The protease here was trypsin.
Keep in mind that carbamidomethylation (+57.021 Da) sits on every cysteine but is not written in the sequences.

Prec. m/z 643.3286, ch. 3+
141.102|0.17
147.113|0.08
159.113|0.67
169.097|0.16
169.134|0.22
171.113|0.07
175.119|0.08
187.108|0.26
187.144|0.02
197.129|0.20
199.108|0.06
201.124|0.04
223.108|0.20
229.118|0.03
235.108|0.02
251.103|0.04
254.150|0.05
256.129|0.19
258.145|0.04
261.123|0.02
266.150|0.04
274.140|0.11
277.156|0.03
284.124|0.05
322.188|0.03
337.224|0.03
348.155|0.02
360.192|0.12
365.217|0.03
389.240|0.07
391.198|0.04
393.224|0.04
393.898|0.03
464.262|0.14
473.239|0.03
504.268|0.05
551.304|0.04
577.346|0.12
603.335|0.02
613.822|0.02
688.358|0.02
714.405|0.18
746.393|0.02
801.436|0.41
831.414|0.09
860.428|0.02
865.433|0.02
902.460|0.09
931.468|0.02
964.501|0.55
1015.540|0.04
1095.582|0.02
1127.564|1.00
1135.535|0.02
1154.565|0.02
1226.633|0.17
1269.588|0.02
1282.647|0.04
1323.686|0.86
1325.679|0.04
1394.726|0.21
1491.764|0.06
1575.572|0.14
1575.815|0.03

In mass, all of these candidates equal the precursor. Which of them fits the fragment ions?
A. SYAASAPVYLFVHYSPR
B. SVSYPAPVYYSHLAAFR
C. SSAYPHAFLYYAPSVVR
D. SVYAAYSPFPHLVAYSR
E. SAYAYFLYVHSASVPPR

Option B.

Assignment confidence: 99%
Peak assignments: 1127.564 y9; 1323.686 y11; 159.113 a2; 964.501 y8; 801.436 y7; 187.108 b2; 169.134 internal PV-CO; 1394.726 y12; 223.108 internal SY-CO; 197.129 internal PV; 256.129 b3-H2O; 714.405 y6; 1226.633 y10; 169.097 b2-H2O; 464.262 y4; 577.346 y5; 360.192 internal PVY; 274.140 b3; 175.119 y1; 1491.764 y13; 251.103 internal SY; 266.150 internal PAP; 393.224 y3; 365.217 internal PAPV; 322.188 y2; 348.155 internal SYP; 613.822 y10²⁺; 746.393 y13²⁺; 261.123 internal YP